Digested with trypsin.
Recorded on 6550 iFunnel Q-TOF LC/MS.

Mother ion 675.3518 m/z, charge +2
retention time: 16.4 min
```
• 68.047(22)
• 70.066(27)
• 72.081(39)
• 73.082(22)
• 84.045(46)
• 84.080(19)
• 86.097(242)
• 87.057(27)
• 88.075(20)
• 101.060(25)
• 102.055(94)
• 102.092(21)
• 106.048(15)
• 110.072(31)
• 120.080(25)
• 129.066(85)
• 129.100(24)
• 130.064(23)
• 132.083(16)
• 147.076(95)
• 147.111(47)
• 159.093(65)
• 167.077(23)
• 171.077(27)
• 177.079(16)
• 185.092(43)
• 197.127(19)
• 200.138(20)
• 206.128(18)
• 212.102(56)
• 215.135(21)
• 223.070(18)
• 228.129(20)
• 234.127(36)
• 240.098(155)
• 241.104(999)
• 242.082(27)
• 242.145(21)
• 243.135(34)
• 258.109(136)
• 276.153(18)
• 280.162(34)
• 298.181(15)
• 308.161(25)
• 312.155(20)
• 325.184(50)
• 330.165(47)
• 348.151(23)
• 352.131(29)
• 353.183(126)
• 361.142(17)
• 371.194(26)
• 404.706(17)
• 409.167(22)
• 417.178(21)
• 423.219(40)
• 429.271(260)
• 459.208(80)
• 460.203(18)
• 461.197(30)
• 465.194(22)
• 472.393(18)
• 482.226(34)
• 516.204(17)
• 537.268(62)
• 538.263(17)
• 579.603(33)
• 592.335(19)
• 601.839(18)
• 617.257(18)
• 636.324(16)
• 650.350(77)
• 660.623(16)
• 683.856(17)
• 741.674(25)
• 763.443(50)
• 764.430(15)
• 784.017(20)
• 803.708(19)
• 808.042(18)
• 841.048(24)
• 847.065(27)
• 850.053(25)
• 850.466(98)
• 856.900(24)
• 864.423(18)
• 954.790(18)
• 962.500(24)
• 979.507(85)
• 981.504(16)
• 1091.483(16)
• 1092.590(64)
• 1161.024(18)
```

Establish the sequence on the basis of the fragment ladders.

The precursor at m/z 675.3518, charge 2+, has a neutral mass of 1348.689 Da.

We read the y series from the C-terminus, starting from water plus a proton (19.018):
y1 147.111: +128.093 = K
y2 276.153: +129.042 = E
y3 423.219: +147.066 = F
y4 537.268: +114.049 = N
y5 650.350: +113.082 = L/I
y6 763.443: +113.093 = L/I
y7 850.466: +87.023 = S
y8 979.507: +129.041 = E
y9 1092.590: +113.083 = L/I
Final y -> MH+: 257.11 = perhaps A + W, or E + Q (order unknown)

b ladder (N-terminus first), start = proton (1.007):
b2 258.109: +257.102 = perhaps A + W, or E + Q (order unknown)
b3 371.194: +113.085 = L/I

Putting the steps together: [257.102]LESLLNFEK. This is not a full sequence. Mass does not tell L from I, so L stands for either.

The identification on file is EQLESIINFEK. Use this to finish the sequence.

257.102 Da is EQ, whose residues add up to 257.101.
Total: 1348.687 Da calculated, 1348.689 Da from the precursor.

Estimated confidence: 0.99
Marked peaks:
mz,ion
84.045,immonium E-18
84.080,immonium K-17
86.097,immonium L/I
102.055,a1
120.080,immonium F
129.100,y1-18
147.111,y1
240.098,b2-18
258.109,b2
276.153,y2
312.155,internal-LES-18
330.165,internal-LES
353.183,b3-18
371.194,b3
423.219,y3
482.226,b4-18
537.268,y4
650.350,y5
763.443,y6
850.466,y7
962.500,y8-17
979.507,y8
1092.590,y9